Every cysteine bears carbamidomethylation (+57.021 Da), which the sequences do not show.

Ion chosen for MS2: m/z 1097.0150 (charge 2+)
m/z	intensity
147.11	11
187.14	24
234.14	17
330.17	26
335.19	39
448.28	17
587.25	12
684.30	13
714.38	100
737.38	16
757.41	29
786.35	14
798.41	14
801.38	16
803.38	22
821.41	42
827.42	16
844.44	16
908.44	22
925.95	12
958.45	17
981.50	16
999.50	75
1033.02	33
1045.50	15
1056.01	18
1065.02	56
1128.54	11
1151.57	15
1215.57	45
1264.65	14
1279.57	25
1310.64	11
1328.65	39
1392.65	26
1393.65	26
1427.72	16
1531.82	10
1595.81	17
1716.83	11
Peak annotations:
- 147.11: y1+ +K
- 234.14: y2+ +S
- 335.19: y3+ +T
- 448.28: y4+ +I
- 821.41: y7+ +PM[+15.9949]E
- 908.44: y8+ +S
- 1045.50: y9+ +H
- 1279.57: y11+ +SM[+15.9949]
- 1392.65: y12+ +I
- 1716.83: y16+
- 330.17: b3+ +TID
- 801.38: b8+
- 757.41: y7-CH4SO+
- 844.44: y8-CH4SO+
- 981.50: y9-CH4SO+
- 1128.54: y10-CH4SO+
- 1215.57: y11-CH4SO+
- 1328.65: y12-CH4SO+
- 1427.72: y13-CH4SO+
- 1595.81: y15-CH4SO+
- 684.30: b7-H2O+
- 737.38: b8-CH4SO+
- 187.14: a2+
- 1065.02: precursor-CH4SO++
- 1393.65: y12+ isotope
Interpretation: TIDM[+15.9949]GPAVISM[+15.9949]HSPM[+15.9949]EITSK
Assignment confidence: very strong, 99%
Modified residues: oxidation on M4, oxidation on M11 and oxidation on M15
Formula: C91H153N23O33S3
Share of listed intensity explained: 61%

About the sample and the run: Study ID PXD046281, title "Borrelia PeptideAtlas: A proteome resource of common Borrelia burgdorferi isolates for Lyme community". The biological material was derived from Borreliella burgdorferi.